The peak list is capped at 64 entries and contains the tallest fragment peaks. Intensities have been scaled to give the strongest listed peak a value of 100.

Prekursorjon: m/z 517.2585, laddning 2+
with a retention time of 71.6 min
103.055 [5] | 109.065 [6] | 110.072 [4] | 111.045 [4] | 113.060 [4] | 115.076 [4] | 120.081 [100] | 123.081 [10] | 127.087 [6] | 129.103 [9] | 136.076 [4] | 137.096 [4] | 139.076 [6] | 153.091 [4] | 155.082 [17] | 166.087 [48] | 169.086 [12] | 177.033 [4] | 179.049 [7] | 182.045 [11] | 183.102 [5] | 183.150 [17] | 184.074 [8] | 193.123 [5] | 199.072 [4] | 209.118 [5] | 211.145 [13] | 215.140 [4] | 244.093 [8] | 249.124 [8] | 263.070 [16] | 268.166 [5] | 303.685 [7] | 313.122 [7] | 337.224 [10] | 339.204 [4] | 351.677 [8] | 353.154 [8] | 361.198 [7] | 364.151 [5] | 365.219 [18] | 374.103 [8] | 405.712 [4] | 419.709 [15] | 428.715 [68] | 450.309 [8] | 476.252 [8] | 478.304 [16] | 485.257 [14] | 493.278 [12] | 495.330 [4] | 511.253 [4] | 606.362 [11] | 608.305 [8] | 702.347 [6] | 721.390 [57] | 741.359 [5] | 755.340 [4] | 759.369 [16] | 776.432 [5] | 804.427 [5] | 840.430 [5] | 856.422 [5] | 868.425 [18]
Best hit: LPGPLQDM[Oxidation]F
Assignment confidence: confident, 98%
Elemental formula: C47H72N10O14S | Precursor error: +7.2 ppm | Cleavages seen: 7 of 8 | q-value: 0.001 | Precursor neutral mass: 1032.502 Da | Residues whose order the peaks leave open: L1-P2
Explained peaks:
- F immonium, 120.08
- int(PG-CO), 127.09
- int(PG), 155.08
- y1+, 166.09
- a2+, 183.15
- b2+, 211.15
- int(QD), 244.09
- y2-CH4SO+, 249.12
- int(DM[Oxidation]), 263.07
- b3+, 268.17
- y2+, 313.12
- a4+, 337.22
- int(PLQ), 339.20
- y3-CH4SO+, 364.15
- b4+, 365.22
- a5+, 450.31
- b5+, 478.30
- p-CH4SO++, 485.26
- int(PGPLQ), 493.28
- b6+, 606.36
- int(PGPLQD), 608.31
- y6-CH4SO+, 702.35
- b7+, 721.39
- y7-CH4SO+, 759.37
- b8-CH4SO+, 804.43
- a8+, 840.43
- y8-CH4SO+, 856.42
- b8+, 868.43

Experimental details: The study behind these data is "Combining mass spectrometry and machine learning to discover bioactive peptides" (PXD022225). Sample origin: Mus musculus. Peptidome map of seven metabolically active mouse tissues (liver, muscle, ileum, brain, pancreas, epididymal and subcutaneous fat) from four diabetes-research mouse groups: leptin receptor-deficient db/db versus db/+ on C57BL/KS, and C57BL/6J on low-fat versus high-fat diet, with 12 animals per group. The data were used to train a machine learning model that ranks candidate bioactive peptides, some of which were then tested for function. Recorded for this sample: material: brain; strain: C57BL/KS; genotype: Lepr db/+; health: lean control; time: age 15 weeks. There was no protease digestion in this experiment. Peptides were fragmented with HCD.